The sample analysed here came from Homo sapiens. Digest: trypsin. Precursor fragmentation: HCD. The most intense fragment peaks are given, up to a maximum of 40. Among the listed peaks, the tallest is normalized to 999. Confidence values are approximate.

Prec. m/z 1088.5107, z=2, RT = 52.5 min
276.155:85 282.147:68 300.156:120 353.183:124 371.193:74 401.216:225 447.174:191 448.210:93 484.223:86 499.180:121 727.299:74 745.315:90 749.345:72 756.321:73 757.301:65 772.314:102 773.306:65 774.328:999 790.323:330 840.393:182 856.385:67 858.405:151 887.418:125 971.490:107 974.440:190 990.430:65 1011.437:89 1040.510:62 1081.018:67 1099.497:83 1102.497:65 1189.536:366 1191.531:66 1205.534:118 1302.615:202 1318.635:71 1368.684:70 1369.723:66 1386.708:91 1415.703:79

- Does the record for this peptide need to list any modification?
  Yes, modified as follows: oxidation on M5.

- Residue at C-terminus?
  That is lysine (K).

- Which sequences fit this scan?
  EGIAM[+15.9949]DQLLSQSLPNDGDEK [99%]

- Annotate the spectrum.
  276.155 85 y(2)
282.147 68 b(3)-H2O
300.156 120 b(3)
353.183 124 b(4)-H2O
371.193 74 b(4)
401.216 225 ?
447.174 191 ?
448.210 93 y(4)
484.223 86 ?
499.180 121 PNDGD internal
727.299 74 ?
745.315 90 ?
749.345 72 ?
756.321 73 y(7)-H2O
757.301 65 y(7)-NH3
772.314 102 ?
773.306 65 ?
774.328 999 y(7)
790.323 330 ?
840.393 182 ?
856.385 67 b(8)-H2O
858.405 151 ?
887.418 125 y(8)
971.490 107 ?
974.440 190 y(9)
990.430 65 ?
1011.437 89 ?
1040.510 62 ?
1081.018 67 ?
1099.497 83 ?
1102.497 65 y(10)
1189.536 366 y(11)
1191.531 66 ?
1205.534 118 ?
1302.615 202 y(12)
1318.635 71 ?
1368.684 70 ?
1369.723 66 ?
1386.708 91 ?
1415.703 79 y(13)